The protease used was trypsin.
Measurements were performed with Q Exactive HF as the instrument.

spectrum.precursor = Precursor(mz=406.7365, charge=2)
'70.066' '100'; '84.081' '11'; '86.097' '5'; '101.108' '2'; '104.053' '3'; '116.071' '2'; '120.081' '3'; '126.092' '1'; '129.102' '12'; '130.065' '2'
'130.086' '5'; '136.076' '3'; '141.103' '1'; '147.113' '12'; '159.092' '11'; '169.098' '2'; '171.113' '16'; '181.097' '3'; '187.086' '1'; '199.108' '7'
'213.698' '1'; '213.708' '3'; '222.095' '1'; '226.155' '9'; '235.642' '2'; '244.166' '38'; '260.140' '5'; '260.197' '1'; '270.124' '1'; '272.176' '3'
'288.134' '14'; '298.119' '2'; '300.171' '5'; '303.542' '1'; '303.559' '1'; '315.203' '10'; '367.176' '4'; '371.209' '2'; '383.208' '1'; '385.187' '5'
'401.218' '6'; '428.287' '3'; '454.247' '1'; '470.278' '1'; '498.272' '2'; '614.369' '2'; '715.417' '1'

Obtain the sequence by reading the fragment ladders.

The precursor appears at m/z 406.7365 with charge 2+; its neutral mass is 811.458 Da.

In the y series, reading runs from the C-terminus and begins at water plus a proton (19.018):
y1 147.113: +128.095 = K
y2 244.166: +97.053 = P
y3 315.203: +71.037 = A
y4 428.287: +113.084 = L/I
y5 614.369: +186.082 = W
y6 715.417: +101.048 = T
Difference between MH+ and the last y ion: 97.05 = P

Here is the b series, read from the N-terminus and starting from a proton (1.007):
b2 199.108: +198.101 = a gap consistent with P + T
b3 385.187: +186.079 = W
b4 498.272: +113.085 = L/I
From the end of the b ladder to the whole peptide (MH+, less water): 296.18 = a stretch of undetermined residues

For the matched peptide, PTWLAPK, the calculated mass is 811.459 Da. The mass differences alone cannot distinguish L from I.

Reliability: 99%
Peak assignments:
70.066  P immonium
84.081  K-NH3 immonium
86.097  L/I immonium
101.108  K immonium
129.102  y(1)-H2O
130.086  y(1)-NH3
141.103  internal AP-CO
147.113  y(1)
159.092  W immonium
169.098  internal AP
171.113  a(2)
181.097  b(2)-H2O
199.108  b(2)
226.155  y(2)-H2O
244.166  y(2)
260.140  internal TW-CO
270.124  internal TW-H2O
272.176  internal WL-CO
288.134  internal TW
300.171  internal WL
315.203  y(3)
367.176  b(3)-H2O
371.209  internal WLA
383.208  internal TWL-H2O
385.187  b(3)
401.218  internal TWL
428.287  y(4)
470.278  a(4)
498.272  b(4)
614.369  y(5)
715.417  y(6)